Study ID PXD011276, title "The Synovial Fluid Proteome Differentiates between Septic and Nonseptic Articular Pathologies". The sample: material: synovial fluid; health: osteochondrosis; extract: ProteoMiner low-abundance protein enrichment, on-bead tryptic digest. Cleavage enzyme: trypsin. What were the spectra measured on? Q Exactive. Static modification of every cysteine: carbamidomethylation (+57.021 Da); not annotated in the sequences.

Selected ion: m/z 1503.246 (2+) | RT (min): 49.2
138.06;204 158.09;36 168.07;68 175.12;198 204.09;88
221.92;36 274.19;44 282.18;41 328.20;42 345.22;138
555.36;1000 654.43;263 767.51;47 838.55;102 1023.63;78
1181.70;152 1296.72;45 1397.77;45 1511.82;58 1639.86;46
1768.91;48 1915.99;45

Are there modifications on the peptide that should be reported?
No modifications to list.

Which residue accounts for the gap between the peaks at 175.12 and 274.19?
The observed gap, 99.07, agrees with the residue mass of valine (V), 99.07.

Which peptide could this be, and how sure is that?
LSSGSVSETQNFEQNTDGTGQAIVPIAVR
Match confidence: confident, 99%
Other possibilities: none

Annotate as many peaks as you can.
175.12 y1 | 274.19 y2 | 345.22 y3 | 555.36 y5 | 654.43 y6 | 767.51 y7 | 838.55 y8 | 1023.63 y10 | 1181.70 y12 | 1296.72 y13 | 1397.77 y14 | 1511.82 y15 | 1639.86 y16 | 1768.91 y17 | 1915.99 y18 | 158.09 y1-NH3 | 328.20 y3-NH3 | 282.18 internal PIA

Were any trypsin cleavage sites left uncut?
No site was missed.

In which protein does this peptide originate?
C4a anaphylatoxin (LOC100059239, A0A9L0R7H5), residues 409 to 437.

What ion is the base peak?
m/z 555.36, ion y5, the last 5 residues (PIAVR), charge 1+.